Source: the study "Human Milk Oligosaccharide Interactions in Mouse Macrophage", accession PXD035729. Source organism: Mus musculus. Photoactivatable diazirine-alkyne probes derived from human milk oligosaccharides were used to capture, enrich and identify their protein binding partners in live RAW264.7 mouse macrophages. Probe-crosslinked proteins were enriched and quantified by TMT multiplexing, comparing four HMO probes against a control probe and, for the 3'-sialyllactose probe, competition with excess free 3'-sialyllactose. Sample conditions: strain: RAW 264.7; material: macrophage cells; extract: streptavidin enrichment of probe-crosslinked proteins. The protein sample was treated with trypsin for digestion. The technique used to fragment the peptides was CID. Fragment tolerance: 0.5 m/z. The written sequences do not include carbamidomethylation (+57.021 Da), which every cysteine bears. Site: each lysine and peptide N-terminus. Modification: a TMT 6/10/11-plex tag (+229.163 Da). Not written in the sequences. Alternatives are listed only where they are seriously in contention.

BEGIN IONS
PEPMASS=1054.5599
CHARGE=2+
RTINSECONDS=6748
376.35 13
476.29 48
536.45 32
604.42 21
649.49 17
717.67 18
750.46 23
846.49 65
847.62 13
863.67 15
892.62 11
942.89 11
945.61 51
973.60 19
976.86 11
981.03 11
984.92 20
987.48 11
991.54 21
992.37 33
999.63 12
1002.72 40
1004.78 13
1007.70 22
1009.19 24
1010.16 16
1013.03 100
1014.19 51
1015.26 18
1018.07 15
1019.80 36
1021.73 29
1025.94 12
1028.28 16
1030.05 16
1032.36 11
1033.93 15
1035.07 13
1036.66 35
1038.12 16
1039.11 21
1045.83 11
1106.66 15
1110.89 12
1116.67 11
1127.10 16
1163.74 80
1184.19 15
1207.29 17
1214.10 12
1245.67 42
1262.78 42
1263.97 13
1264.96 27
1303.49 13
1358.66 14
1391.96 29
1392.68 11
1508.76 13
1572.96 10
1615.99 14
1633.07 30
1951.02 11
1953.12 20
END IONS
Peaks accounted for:
376.35  y1
476.29  b2
536.45  y2
604.42  b3
649.49  y3
750.46  y4
846.49  b5
847.62  b5 iso1
863.67  y5
945.61  b6
1002.72  b7
1045.83  p-H2O++
1106.66  y7
1116.67  b8
1163.74  y8
1245.67  b9
1262.78  y9
1263.97  y9 iso1
1358.66  b10
1391.96  y10
1572.96  b12
1615.99  y12-NH3
1633.07  y12
Proposed peptides:
1. MDQLEVGNELTLCK - high
Bonds covered: 12 of 13
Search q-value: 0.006
Cleavage: one end was not made by the enzyme